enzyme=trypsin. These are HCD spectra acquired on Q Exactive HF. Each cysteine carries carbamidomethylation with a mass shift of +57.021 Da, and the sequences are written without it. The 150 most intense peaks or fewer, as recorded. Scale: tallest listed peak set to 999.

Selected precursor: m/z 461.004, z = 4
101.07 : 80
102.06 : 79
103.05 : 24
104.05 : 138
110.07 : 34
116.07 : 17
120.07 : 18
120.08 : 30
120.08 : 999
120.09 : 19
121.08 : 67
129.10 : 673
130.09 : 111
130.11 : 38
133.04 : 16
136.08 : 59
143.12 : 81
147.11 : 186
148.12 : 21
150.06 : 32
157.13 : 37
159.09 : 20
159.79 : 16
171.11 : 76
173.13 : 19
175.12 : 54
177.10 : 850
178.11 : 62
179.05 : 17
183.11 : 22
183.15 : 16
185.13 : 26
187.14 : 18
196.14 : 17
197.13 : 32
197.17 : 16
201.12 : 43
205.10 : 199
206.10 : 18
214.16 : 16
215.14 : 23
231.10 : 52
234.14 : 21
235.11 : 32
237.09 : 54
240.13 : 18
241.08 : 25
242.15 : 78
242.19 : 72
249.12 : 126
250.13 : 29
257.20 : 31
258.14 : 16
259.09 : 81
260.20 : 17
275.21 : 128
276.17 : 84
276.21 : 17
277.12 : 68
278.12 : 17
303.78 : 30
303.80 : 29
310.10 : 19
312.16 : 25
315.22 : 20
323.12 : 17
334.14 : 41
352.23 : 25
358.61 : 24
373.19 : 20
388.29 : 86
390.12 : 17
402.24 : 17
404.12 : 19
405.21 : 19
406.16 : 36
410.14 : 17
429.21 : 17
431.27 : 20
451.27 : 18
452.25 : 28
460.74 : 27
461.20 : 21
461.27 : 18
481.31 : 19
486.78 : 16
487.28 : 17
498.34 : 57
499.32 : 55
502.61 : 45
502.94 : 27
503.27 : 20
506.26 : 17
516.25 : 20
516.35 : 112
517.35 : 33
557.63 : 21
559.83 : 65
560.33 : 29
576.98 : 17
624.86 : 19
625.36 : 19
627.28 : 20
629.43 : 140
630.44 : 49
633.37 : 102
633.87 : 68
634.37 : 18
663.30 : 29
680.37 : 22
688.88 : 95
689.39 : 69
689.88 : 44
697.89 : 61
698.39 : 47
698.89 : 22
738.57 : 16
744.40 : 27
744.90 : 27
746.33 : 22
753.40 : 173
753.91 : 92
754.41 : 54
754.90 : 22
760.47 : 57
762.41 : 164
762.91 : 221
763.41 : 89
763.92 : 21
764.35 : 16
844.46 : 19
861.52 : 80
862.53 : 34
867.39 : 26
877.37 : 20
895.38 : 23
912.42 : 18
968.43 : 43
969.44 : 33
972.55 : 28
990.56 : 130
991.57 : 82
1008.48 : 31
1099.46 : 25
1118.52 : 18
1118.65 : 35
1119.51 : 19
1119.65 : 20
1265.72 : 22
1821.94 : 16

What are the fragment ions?
147.11 = y1 +K, 275.21 = y2 +K, 388.29 = y3 +L, 516.35 = y4 +Q, 629.43 = y5 +L, 315.22 = y5 2+, 760.47 = y6 +M, 861.52 = y7 +T, 431.27 = y7 2+, 990.56 = y8 +E, 1118.65 = y9 +K, 559.83 = y9 2+, 1265.72 = y10 +F, 633.37 = y10 2+, 697.89 = y11 2+ +E, 762.41 = y12 2+ +E, 557.63 = y13 3+ +F, 171.11 = b2 +LG, 129.10 = y1-H2O, 130.09 = y1-NH3, 257.20 = y2-H2O, 498.34 = y4-H2O, 499.32 = y4-NH3, 972.55 = y8-H2O, 486.78 = y8-H2O 2+, 624.86 = y10-NH3 2+, 688.88 = y11-H2O 2+, 753.40 = y12-H2O 2+, 429.21 = b4-H2O, 143.12 = a2, 177.10 = int. GF-CO, 205.10 = int. GF, 214.16 = int. LQ-CO, 231.10 = int. ET, 240.13 = int. KE-H2O, 241.08 = int. EE-H2O, 242.15 = int. LQ, 242.19 = int. LK, 249.12 = int. FE-CO, 258.14 = int. KE, 259.09 = int. EE, 276.17 = int. FK, 277.12 = int. FE, 334.14 = int. GFE, 373.19 = int. MLQ, 405.21 = int. EFK, 406.16 = int. FEE, 506.26 = int. FKET, 101.07 = imm Q, 102.06 = imm E, 104.05 = imm M, 120.08 = imm F, 121.08 = imm F 13C, 130.11 = y1-H2O 13C, 148.12 = y1 13C, 178.11 = int. GF-CO 13C, 206.10 = int. GF 13C, 250.13 = int. FE-CO 13C, 276.21 = y2 13C, 278.12 = int. FE 13C, 487.28 = y8-H2O 2+ 13C, 517.35 = y4 13C, 560.33 = y9 2+ 13C, 625.36 = y10-NH3 2+ 13C, 630.44 = y5 13C, 633.87 = y10 2+ 13C, 634.37 = y10 2+ 13C2, 689.39 = y11-H2O 2+ 13C, 689.88 = y11-H2O 2+ 13C2, 698.39 = y11 2+ 13C, 698.89 = y11 2+ 13C2, 753.91 = y12-H2O 2+ 13C, 754.41 = y12-H2O 2+ 13C2, 762.91 = y12 2+ 13C, 763.41 = y12 2+ 13C2, 763.92 = y12 2+ 13C3, 862.53 = y7 13C, 991.57 = y8 13C, 1119.65 = y9 13C

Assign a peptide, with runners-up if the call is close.
LGFEEFKETMLQLKK
How sure: 0.99
Other candidates: -

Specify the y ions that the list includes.
y1, y2, y3, y4, y5, y6, y7, y8, y9, y10, y11, y12 and y13.

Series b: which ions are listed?
b2.

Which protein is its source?
Calpain-B-like isoform X1 (LOC116292719, A0A6P8HTG6, Actinia tenebrosa), residues 564 to 578.

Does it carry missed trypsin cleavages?
Number missed: 2, directly after K7 and K14.